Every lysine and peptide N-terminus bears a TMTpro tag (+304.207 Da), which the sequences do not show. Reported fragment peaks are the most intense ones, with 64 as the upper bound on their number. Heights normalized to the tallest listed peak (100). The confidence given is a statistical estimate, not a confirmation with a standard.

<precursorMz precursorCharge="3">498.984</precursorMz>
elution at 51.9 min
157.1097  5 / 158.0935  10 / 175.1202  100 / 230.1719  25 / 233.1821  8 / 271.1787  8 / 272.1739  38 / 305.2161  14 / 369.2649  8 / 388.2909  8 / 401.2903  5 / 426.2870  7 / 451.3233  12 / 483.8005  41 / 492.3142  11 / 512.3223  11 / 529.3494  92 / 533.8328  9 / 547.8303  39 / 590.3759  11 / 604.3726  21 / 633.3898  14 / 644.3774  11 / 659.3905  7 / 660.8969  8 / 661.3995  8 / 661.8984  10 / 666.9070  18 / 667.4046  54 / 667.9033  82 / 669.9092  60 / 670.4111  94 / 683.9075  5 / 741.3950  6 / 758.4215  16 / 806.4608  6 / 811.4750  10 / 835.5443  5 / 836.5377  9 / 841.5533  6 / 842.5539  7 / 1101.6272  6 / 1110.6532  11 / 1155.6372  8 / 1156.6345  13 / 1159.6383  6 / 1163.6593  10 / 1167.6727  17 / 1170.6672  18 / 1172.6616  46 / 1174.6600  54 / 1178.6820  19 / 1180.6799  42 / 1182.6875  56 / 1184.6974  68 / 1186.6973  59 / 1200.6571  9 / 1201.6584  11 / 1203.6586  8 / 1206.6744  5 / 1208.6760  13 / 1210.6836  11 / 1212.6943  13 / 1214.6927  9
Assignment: KNDQLLR, almost certain, 99%
Explained intensity: 28%; Bonds covered: 6 of 6; Protein match: Inositol polyphosphate 5-phosphatase K (Inpp5k, Q8C5L6); Taxon: Mus musculus
Explained peaks: 157.1097 (y1-H2O); 158.0935 (y1-NH3); 175.1202 (y1); 271.1787 (y2-NH3); 305.2161 (cleaved tag); 369.2649 (b1(2+)); 401.2903 (y3); 426.2870 (b2(2+)); 483.8005 (b3(2+)); 512.3223 (y4-NH3); 529.3494 (y4); 547.8303 (b4(2+)); 604.3726 (b5(2+)); 644.3774 (y5); 741.3950 (y6-NH3); 758.4215 (y6)

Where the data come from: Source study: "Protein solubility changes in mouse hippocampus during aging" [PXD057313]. Sampled organism(s): Mus musculus. The study examines how protein solubility changes in the mouse hippocampus during aging, profiling soluble and insoluble protein fractions. Samples from different ages and fractions were labelled with 18-plex TMT, pooled, and fractionated by basic pH reverse phase chromatography, so each run holds all conditions. The sample: run type: fraction series; material: hippocampus; fraction: 6. The proteins underwent trypsin digestion. Precursors were fragmented using HCD; instrument: Orbitrap Exploris 480.